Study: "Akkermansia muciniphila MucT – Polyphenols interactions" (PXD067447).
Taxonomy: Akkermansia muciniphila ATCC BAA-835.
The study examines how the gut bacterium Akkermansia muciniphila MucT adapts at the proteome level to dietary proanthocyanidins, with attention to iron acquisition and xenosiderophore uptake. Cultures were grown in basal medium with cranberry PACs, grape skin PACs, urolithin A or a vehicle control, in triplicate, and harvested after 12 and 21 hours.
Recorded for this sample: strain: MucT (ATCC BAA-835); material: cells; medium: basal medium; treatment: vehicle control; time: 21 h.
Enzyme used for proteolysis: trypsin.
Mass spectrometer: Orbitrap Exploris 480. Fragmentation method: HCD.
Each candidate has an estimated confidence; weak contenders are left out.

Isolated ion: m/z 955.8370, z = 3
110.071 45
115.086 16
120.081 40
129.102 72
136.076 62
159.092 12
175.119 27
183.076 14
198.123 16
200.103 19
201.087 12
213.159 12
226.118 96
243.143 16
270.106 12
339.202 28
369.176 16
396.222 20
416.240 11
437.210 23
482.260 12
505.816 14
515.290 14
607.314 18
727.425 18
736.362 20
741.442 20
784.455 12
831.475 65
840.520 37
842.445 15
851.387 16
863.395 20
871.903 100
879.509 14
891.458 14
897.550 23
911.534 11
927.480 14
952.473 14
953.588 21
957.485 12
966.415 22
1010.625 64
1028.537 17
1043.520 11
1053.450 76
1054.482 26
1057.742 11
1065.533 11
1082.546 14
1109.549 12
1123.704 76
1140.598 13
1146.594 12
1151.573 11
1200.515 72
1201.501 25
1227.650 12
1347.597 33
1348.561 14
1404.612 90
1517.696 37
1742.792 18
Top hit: ILDKSALVLGLPQLGFFSDDEAVFDR (confident, 99%)
Modifications: none
Elemental formula: C132H205N31O40
Error: -2.4 ppm
Intensity explained: 60%
Bond coverage: 16 of 25
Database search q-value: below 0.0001
Organism: Akkermansia muciniphila
What each peak is:
m/z 871.90: y15++
m/z 226.12: internal-PQ
m/z 1404.61: y12
m/z 1123.70: b11
m/z 1053.45: y9
m/z 1200.52: y10
m/z 1010.63: b10
m/z 120.08: imm F
m/z 840.52: b8
m/z 1517.70: y13
m/z 1347.60: y11
m/z 339.20: internal-LPQ
m/z 175.12: y1
m/z 437.21: y3
m/z 966.42: y8
m/z 953.59: b9
m/z 396.22: internal-GLPQ
m/z 736.36: y6
m/z 863.40: y15-NH3++
m/z 741.44: b7
m/z 607.31: y5
m/z 1742.79: y15
m/z 851.39: y7
m/z 198.12: internal-PQ-CO
m/z 505.82: b10++
m/z 183.08: internal-EA-H2O
m/z 213.16: internal-LV
m/z 201.09: internal-EA
m/z 1146.59: y21-NH3++